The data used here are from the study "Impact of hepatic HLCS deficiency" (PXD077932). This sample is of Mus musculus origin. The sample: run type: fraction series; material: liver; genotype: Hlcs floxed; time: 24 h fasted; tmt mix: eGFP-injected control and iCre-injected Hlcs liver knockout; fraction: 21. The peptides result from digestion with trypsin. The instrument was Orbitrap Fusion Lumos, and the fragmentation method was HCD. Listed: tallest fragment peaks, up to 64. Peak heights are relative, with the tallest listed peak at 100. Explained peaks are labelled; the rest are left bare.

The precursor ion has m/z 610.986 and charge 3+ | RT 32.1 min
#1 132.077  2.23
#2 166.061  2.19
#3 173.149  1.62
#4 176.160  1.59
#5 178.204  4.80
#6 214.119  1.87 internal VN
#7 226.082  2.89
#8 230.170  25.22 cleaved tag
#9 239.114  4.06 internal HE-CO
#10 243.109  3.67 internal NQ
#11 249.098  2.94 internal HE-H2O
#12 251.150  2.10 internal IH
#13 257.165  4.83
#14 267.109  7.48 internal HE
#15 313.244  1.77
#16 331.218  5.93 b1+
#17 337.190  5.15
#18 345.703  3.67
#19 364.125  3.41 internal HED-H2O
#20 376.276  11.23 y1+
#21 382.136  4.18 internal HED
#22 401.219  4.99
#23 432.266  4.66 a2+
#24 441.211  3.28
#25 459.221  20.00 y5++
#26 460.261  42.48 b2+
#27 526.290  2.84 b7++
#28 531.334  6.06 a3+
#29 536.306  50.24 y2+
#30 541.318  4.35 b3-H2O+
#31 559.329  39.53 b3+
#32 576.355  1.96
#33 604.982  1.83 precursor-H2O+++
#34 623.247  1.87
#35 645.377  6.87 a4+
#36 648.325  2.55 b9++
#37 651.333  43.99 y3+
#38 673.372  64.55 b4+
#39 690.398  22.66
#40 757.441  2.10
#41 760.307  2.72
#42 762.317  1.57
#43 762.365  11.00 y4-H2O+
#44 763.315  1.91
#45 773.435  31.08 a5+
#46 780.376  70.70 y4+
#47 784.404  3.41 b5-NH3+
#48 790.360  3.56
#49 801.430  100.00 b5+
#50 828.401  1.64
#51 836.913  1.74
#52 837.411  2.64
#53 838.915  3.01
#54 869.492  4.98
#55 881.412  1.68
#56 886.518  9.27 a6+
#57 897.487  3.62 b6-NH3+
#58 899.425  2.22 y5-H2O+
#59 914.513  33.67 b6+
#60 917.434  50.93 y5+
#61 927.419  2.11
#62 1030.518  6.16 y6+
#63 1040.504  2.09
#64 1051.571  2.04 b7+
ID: [+229.1629]-TEVNQIHEDC[+57.0215]K[+229.1629]
Conf.: 99%
Mods: a TMT 6/10/11-plex tag on the N-terminus, carbamidomethylation on C10 and a TMT 6/10/11-plex tag on K11
Chemical formula: C71[13C]8H129N19[15N]2O26S
Bond coverage: 10 of 10
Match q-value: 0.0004
Source protein: Alanine--glyoxylate aminotransferase 2, mitochondrial (Agxt2, Q3UEG6)
Residues: 454-464
Organism: Mus musculus
Measured neutral mass: 1829.936 Da
Residues the ladder does not order: none